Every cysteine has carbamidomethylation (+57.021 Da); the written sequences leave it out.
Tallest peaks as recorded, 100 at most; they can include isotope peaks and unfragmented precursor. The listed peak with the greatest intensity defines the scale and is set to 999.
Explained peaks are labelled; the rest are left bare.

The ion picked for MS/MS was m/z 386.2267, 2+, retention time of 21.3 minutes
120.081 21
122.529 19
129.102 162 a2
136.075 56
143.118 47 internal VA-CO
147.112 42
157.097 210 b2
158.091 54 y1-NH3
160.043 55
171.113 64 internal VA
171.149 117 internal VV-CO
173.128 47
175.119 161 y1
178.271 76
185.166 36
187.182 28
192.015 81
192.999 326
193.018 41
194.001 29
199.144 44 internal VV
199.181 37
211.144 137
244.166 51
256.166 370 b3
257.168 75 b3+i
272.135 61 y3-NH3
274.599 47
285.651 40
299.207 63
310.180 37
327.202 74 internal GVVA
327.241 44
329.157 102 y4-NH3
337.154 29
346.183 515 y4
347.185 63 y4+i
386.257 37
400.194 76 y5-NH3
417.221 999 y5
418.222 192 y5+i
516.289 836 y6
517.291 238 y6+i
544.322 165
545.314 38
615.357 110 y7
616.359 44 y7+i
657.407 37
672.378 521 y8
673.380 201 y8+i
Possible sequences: {"VGVVAGGGR": "99%"}
Mods: none | Chemical formula: C32H58N12O10 | Backbone bonds with an ion: 6 of 8 | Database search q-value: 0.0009 | Protein: Large ribosomal subunit protein uL2 (Rpl8, P62918) | Position in protein: 166-174 | Organism: Mus musculus | Termini: one end was not made by the enzyme | Order not shown by the fragments: none

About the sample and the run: Taxonomy: Mus musculus. Recorded for this sample: material: brain; time: adult; extract: 80S ribosome (monosome) proteins. The protease here was trypsin. The mass spectrometer used was Orbitrap Fusion Lumos, with HCD as the fragmentation method.